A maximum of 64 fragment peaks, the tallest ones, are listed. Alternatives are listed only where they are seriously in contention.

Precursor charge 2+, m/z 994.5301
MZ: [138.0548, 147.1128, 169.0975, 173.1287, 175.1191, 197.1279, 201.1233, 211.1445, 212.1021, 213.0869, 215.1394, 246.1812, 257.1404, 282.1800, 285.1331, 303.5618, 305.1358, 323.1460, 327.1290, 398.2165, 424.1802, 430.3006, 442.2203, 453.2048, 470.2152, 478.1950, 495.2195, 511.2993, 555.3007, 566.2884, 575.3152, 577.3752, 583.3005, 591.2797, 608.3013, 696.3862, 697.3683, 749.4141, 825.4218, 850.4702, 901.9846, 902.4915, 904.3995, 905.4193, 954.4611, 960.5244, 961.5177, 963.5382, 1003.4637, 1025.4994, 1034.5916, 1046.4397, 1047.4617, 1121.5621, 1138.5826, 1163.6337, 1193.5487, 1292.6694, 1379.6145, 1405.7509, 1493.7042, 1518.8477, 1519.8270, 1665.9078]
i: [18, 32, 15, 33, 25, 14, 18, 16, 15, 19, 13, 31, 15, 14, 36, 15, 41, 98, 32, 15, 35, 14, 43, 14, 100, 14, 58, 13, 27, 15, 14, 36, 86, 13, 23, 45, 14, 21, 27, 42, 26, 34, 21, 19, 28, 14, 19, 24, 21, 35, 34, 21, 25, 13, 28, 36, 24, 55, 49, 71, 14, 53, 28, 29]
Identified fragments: {"147.1128": "y1", "246.1812": "y2", "430.3006": "y4", "577.3752": "y5", "749.4141": "y7", "850.4702": "y8", "963.5382": "y9", "1034.5916": "y10", "1163.6337": "y11", "1292.6694": "y12", "1405.7509": "y13", "1518.8477": "y14", "1665.9078": "y15", "901.9846": "y16^2+", "323.1460": "b3", "470.2152": "b4", "583.3005": "b5", "696.3862": "b6", "825.4218": "b7", "954.4611": "b8", "1025.4994": "b9", "1138.5826": "b10", "305.1358": "b3-H2O", "1121.5621": "b10-NH3", "442.2203": "a4", "555.3007": "a5", "197.1279": "int IT-H2O", "215.1394": "int IT", "257.1404": "int HF-CO", "285.1331": "int HF", "398.2165": "int HFI", "511.2993": "int HFIL", "902.4915": "y16^2+ M+1"}
Interpretation: GQHFILEEAITGDFALVK
Reliability: 0.99
PTMs: none
Chemical formula: C92H142N22O27
Backbone bonds with an ion: 14 of 17
Taxon: Bos taurus
Residues the ladder does not order: G1-Q2, G12-D13, A15-L16

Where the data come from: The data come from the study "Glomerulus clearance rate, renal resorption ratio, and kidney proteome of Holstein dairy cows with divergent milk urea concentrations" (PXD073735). The material is from Bos taurus. Proteolytic enzyme: trypsin. Tandem mass spectra were obtained on Q Exactive HF.